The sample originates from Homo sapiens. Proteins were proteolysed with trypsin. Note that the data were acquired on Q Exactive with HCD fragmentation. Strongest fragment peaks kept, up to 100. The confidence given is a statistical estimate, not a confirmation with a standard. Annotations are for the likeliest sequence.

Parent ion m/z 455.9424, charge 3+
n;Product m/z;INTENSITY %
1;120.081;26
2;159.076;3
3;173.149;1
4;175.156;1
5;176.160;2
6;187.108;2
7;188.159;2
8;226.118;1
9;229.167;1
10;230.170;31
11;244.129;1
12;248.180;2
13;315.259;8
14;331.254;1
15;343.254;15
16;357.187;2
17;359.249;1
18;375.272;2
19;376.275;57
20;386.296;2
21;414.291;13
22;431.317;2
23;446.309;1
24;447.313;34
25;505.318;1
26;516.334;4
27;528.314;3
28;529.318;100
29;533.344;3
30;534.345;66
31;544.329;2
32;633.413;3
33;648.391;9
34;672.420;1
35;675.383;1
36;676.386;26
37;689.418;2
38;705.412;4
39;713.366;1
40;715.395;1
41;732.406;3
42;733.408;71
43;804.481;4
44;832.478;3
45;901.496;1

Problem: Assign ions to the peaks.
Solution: 376.275 y1, 447.313 y2, 534.345 y3, 633.413 y4, 343.254 b1, 414.291 b2, 529.318 b3, 676.386 b4, 733.408 b5, 832.478 b6, 359.249 y1-NH3, 516.334 y3-H2O, 672.420 y5-H2O, 715.395 b5-H2O, 901.496 b7-H2O, 315.259 a1, 386.296 a2, 648.391 a4, 705.412 a5, 804.481 a6, 159.076 internal SA, 187.108 internal VS, 226.118 internal GVS-H2O, 244.129 internal GVS, 120.081 Imm-F, 230.170 intact tag

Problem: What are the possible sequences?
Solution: [TMT6plex]-LADFGVSAK[TMT6plex]
P(correct): 99%

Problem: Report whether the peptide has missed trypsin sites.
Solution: None present.

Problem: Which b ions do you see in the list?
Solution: b1, b2, b3, b4, b5 and b6.

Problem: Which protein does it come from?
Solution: Serine/threonine-protein kinase 10 (STK10, O94804), residues 173 to 181; the same sequence is also encoded elsewhere (other genes: 1).